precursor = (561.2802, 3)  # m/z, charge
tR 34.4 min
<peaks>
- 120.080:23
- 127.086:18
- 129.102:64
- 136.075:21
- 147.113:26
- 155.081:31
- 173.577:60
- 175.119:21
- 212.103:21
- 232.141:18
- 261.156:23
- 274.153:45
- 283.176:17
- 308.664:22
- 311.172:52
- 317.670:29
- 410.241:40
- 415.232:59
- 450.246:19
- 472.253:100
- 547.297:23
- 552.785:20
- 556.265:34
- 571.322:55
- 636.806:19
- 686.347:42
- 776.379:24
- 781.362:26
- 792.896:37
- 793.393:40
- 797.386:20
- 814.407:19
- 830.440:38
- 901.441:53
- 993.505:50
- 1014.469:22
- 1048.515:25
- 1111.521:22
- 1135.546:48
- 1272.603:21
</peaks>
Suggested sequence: PGGVVHSFSQDVGPGNK (prob. 0.99)
Formula: C73H112N22O24; Calculated monoisotopic mass: 1680.8220 Da; Bonds covered: 15 of 16; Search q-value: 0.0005; Protein: Myeloid-derived growth factor (Mydgf, Q9CPT4); Position in protein: 37-53; Measured neutral mass: 1680.819 Da
Peak labels:
- y(5), 472.253
- y(1)-H2O, 129.102
- y(4), 415.232
- y(6), 571.322
- y(9), 901.441
- b(4), 311.172
- y(11), 1135.546
- b(6) 2+, 274.153
- y(7), 686.347
- y(16) 2+ isotope, 793.393
- b(5), 410.241
- y(16) 2+, 792.896
- b(11) 2+, 556.265
- b(2), 155.081
- b(7) 2+, 317.670
- y(1), 147.113
- y(10), 1048.515
- y(2), 261.156
- b(6), 547.297
- Imm-F, 120.080
- b(7)-H2O 2+, 308.664
- b(11), 1111.521
- b(3), 212.103
- y(12), 1272.603
- y(8)-NH3, 797.386
- y(8), 814.407
- y(12) 2+, 636.806
- a(2), 127.086
- a(4), 283.176

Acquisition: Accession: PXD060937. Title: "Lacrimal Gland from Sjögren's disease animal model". Sample origin: Mus musculus. The sample: material: lacrimal gland; strain: BALB/c; health: healthy control; time: 38 weeks of age; extract: urea lysate, S-Trap tryptic digest. The digestion used trypsin. These are HCD spectra acquired on Orbitrap Fusion ETD.